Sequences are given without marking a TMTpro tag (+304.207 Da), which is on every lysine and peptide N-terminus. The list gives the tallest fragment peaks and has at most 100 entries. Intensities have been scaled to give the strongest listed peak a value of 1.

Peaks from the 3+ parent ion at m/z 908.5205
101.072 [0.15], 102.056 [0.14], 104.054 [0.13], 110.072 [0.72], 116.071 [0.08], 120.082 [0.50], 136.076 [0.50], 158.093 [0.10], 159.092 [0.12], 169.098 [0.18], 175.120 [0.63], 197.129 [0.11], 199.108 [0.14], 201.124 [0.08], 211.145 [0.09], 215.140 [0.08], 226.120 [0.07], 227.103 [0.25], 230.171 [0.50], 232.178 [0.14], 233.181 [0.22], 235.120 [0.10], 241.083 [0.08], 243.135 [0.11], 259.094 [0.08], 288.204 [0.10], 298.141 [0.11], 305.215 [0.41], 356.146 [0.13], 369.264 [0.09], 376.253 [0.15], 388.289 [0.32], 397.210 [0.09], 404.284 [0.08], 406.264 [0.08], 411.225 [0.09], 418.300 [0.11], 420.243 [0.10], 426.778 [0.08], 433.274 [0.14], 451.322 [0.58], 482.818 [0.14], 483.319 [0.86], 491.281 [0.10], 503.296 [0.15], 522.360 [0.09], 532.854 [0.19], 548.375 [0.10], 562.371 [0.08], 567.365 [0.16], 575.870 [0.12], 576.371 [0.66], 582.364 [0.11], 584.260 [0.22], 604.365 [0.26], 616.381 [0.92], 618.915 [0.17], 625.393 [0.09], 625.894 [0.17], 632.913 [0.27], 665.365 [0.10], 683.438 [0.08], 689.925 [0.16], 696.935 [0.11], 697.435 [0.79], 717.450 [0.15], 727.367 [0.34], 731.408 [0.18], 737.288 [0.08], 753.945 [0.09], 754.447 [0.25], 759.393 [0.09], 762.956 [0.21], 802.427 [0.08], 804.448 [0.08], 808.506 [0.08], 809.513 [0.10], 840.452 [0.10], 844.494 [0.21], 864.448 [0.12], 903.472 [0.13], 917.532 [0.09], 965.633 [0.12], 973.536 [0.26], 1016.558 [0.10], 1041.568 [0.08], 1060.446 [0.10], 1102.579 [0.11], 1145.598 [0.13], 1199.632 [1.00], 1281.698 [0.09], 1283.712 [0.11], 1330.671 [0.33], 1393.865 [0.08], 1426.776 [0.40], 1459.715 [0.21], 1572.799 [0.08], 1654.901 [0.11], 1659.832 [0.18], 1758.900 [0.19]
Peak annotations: 175.120 y1; 288.204 y2; 503.296 y4; 616.381 y5; 731.408 y6; 844.494 y7; 973.536 y8; 1102.579 y9; 1199.632 y10; 1330.671 y11; 1459.715 y12; 1572.799 y13; 1659.832 y14; 1758.900 y15; 369.264 b1++; 965.633 b3; 483.319 b3++; 532.854 b4++; 576.371 b5++; 632.913 b6++; 1393.865 b7; 697.435 b7++; 762.956 b8++; 158.093 y1-NH3; 567.365 b5-H2O++; 753.945 b8-H2O++; 754.447 b8-NH3++; 199.108 int PE-CO; 201.124 int SI; 215.140 int IE-CO; 227.103 int PE; 241.083 int EE-H2O; 243.135 int IE; 259.094 int EE; 356.146 int PEE; 584.260 int PEELD; 101.072 imm. Q; 102.056 imm. E; 104.054 imm. M; 305.215 cleaved tag
Matches:
1. KLDVSIEMPEELDISQLR (probable)
Error: +11.9 ppm
Explained intensity: 52%
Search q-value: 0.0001
Measured neutral mass: 2722.540 Da

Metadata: The analysed material came from Mus musculus. Recorded for this sample: run type: fraction series; material: liver; fraction: 48. Protease: trypsin. Fragment spectra were generated by HCD and measured on Orbitrap Exploris 480.